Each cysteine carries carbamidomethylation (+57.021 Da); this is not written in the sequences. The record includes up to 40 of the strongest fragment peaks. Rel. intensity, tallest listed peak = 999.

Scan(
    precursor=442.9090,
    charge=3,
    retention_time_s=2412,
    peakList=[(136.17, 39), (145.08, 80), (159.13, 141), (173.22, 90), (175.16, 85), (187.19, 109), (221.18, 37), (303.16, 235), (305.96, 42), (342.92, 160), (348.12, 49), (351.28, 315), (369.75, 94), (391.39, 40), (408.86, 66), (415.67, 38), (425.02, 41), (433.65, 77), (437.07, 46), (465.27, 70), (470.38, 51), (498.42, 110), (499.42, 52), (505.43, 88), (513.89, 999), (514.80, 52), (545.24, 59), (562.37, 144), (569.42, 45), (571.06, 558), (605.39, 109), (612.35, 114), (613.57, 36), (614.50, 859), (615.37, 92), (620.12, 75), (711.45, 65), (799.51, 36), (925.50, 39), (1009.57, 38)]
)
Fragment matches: 175.16 -> y1, 303.16 -> y2, 545.24 -> y4, 351.28 -> y5++, 408.86 -> y6++, 465.27 -> y7++, 513.89 -> y8++, 571.06 -> y9++, 614.50 -> y10++, 187.19 -> b2, 799.51 -> y6-NH3, 1009.57 -> y8-NH3, 605.39 -> y10-H2O++, 159.13 -> a2, 342.92 -> y8+++ or y5-NH3++, 437.07 -> p-H2O+++
Putative peptide: VSNPLDRIEQR (high, 99%)
Elemental formula: C55H95N19O19
Theoretical neutral mass: 1325.7052 Da
Mass error: +0.0 ppm
Share of listed intensity explained: 71%
Cleavages seen: 9 of 10
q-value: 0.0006
Neutral mass: 1325.705 Da

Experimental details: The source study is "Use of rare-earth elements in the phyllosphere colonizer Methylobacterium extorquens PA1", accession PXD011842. Organism: Methylorubrum extorquens PA1. Sample details: strain: PA1; material: bacterial cells; setting: in planta (Arabidopsis thaliana phyllosphere). Digestion was done with trypsin. Fragment spectra were generated by HCD and measured on Orbitrap Fusion. Low-resolution MS/MS; allow 0.5 m/z on fragment masses.